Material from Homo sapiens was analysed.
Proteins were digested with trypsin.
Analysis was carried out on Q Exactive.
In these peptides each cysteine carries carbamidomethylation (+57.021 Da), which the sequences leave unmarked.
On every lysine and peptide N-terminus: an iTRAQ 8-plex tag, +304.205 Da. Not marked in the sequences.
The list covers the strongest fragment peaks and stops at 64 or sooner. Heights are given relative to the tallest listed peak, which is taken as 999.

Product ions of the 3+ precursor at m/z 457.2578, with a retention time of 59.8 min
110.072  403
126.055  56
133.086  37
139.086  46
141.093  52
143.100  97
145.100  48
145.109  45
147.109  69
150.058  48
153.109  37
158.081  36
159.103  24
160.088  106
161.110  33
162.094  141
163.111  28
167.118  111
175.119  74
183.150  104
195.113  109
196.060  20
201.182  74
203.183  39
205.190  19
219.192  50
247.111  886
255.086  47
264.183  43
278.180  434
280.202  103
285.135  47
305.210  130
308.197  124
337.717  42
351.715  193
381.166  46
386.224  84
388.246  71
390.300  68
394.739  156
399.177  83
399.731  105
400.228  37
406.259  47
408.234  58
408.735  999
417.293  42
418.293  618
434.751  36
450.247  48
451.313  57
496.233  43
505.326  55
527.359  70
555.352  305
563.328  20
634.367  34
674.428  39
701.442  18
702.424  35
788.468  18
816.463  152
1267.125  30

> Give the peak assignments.
110.072 (imm. H), 150.058 (y1), 167.118 (internal PP-CO), 195.113 (internal PP), 247.111 (y2), 278.180 (b2 2+), 285.135 (internal HF), 305.210 (whole tag), 308.197 (internal PPL), 351.715 (b3 2+), 390.300 (a1), 399.177 (internal HFN), 399.731 (b4-H2O 2+), 400.228 (b4-NH3 2+), 408.735 (b4 2+), 418.293 (b1), 527.359 (a2), 555.352 (b2), 674.428 (a3), 702.424 (b3), 788.468 (a4), 816.463 (b4)

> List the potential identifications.
IHFNPPLPM (fairly high, 95%)